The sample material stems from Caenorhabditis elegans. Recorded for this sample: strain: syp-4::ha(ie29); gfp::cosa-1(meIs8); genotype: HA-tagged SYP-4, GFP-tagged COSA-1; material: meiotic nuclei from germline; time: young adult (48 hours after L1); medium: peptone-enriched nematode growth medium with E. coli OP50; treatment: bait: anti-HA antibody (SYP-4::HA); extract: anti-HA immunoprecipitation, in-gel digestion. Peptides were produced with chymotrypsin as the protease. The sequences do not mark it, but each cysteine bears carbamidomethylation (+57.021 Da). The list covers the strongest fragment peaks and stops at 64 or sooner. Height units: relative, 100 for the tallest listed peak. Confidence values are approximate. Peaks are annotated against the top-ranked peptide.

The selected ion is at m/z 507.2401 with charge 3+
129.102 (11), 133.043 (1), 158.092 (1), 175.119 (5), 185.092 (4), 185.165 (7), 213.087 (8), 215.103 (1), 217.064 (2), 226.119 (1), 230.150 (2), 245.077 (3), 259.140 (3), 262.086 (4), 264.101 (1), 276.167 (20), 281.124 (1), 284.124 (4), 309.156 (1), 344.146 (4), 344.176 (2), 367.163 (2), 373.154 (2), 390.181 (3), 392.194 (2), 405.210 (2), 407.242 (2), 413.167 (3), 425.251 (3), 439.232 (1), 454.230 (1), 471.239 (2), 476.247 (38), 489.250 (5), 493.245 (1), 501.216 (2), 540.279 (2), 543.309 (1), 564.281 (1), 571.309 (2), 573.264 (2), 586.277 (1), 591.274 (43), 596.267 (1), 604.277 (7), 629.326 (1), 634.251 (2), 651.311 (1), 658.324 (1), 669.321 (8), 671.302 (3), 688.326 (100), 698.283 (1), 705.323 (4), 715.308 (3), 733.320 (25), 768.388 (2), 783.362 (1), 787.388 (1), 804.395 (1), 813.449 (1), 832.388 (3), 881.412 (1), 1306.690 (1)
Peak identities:
ion	m/z
y6	688.326
y5	591.274
y4	476.247
b6	733.320
y2	276.167
b6-CH4SO	669.321
internal PD	213.087
b5	604.277
b4	489.250
y1	175.119
internal PD-CO	185.092
internal VDE	344.146
internal PDA	284.124
b2	262.086
a6	705.323
y6-NH3	671.302
y2-NH3	259.140
b7	832.388
b3	390.181
b4-CH4SO	425.251
internal PDAE	413.167
b6-H2O	715.308
internal DE	245.077
y3	405.210
b5-CH4SO	540.279
y5-H2O	573.264
b7-CH4SO	768.388
b6++	367.163
b3-NH3	373.154
b4-H2O	471.239
a7	804.395
y1-NH3	158.092
internal VD	215.103
y7	787.388
Match: M[Oxidation]NKVDEVPDAETR
Reliability: 99%
Other candidates: n/a
Calculated monoisotopic mass: 1518.6984 Da | Intensity explained: 85% | Bonds covered: 11 of 12 | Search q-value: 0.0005 | Neutral mass: 1518.698 Da | Peptide ends: one end was not made by the enzyme | Stretches of unproven order: M1-N2